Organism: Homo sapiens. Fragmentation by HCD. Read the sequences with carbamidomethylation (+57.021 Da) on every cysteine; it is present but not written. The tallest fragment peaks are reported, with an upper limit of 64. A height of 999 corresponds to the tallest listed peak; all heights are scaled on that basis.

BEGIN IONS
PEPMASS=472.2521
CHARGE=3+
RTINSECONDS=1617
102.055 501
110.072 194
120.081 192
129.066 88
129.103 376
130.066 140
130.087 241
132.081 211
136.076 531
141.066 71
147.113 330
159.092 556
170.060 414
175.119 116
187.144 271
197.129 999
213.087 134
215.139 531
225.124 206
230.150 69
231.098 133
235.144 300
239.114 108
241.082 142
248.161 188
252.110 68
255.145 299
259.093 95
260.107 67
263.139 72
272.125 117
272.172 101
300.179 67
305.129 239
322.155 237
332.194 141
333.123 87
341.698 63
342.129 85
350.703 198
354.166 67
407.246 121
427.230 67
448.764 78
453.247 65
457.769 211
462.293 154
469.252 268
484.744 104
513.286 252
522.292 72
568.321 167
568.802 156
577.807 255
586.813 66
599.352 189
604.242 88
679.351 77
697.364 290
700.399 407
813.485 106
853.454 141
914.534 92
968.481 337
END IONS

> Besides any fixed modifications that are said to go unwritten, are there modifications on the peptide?
No modification to report.

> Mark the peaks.
147.11 [y(1) +K], 248.16 [y(2) +T], 462.29 [y(4) +TI], 599.35 [y(5) +H], 300.18 [y(5)^2+], 700.40 [y(6) +T], 350.70 [y(6)^2+], 813.49 [y(7) +L], 407.25 [y(7)^2+], 914.53 [y(8) +T], 457.77 [y(8)^2+], 522.29 [y(9)^2+ +E], 586.81 [y(10)^2+ +E], 129.10 [y(1)-H2O], 130.09 [y(1)-NH3], 230.15 [y(2)-H2O], 341.70 [y(6)-H2O^2+], 448.76 [y(8)-H2O^2+], 513.29 [y(9)-H2O^2+], 577.81 [y(10)-H2O^2+], 225.12 [b(2)-H2O], 354.17 [b(3)-H2O], 102.06 [a(1)], 215.14 [a(2)], 453.25 [internal-TLTH], 110.07 [imm(H)]

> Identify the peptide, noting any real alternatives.
ELEETLTHTITK
Probability correct: 0.99
Other possibilities: -

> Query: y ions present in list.
y1, y2, y4, y5, y6, y7, y8, y9 and y10.